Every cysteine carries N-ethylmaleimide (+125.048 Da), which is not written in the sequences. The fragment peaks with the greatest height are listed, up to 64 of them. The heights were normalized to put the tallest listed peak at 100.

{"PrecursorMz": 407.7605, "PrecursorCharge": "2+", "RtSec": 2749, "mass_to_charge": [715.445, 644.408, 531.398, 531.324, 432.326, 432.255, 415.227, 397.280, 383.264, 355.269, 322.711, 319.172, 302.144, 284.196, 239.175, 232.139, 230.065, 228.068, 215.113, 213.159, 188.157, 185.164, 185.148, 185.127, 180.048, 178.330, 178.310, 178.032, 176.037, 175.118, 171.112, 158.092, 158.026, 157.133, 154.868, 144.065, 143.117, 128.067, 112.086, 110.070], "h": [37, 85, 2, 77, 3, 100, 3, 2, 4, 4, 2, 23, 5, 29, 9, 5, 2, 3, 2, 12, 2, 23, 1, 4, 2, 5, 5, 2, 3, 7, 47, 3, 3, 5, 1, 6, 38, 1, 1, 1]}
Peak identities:
m/z 175.118: y1
m/z 232.139: y2
m/z 319.172: y3
m/z 432.255: y4
m/z 531.324: y5
m/z 644.408: y6
m/z 322.711: y6(2+)
m/z 715.445: y7
m/z 171.112: b2
m/z 284.196: b3
m/z 383.264: b4
m/z 158.092: y1-NH3
m/z 215.113: y2-NH3
m/z 302.144: y3-NH3
m/z 415.227: y4-NH3
m/z 143.117: a2
m/z 355.269: a4
m/z 157.133: internal AL-CO
m/z 185.127: internal AL
m/z 185.164: internal LV-CO
m/z 213.159: internal LV
m/z 397.280: internal ALVL
m/z 112.086: Imm-R-NH3
Sequence: VALVLSGR, probability 0.99
Modified residues: none
Calculated mass: 813.5072 Da
Precursor mass error: -1.0 ppm
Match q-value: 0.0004
Observed mass: 813.506 Da
Order taken from the database: none

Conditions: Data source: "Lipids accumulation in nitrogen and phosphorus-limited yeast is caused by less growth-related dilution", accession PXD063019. The study's record names Yarrowia lipolytica and Rhodotorula toruloides. Protease used: trypsin. The peptide ions were fragmented by HCD.